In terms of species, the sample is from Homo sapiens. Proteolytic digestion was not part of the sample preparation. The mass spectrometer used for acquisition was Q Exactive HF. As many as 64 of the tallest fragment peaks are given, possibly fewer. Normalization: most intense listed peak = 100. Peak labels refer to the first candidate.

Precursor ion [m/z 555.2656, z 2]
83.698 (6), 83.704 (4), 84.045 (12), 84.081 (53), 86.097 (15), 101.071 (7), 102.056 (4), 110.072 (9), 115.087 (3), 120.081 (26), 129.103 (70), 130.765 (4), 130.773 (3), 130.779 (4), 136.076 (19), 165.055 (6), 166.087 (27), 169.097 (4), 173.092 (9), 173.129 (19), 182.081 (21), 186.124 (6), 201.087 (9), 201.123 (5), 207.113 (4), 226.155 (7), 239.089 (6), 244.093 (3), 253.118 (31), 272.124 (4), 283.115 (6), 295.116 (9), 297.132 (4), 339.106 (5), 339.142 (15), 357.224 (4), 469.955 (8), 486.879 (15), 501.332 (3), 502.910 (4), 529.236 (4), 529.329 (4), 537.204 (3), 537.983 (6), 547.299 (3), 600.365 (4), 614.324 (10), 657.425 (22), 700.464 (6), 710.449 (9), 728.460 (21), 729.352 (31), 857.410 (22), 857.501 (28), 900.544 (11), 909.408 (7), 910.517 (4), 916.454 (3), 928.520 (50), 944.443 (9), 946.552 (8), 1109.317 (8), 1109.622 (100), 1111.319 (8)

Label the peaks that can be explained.
166.087 → y1
253.118 → y2
909.408 → y7
201.123 → b2
357.224 → b3
614.324 → b5
729.352 → b6
857.410 → b7
944.443 → b8
173.129 → a2
529.236 → internal REQD
84.045 → imm E-H2O
101.071 → imm Q
102.056 → imm E
120.081 → imm F

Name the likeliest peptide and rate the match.
TVREQDQSF, probability 0.95

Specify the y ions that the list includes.
y1, y2 and y7.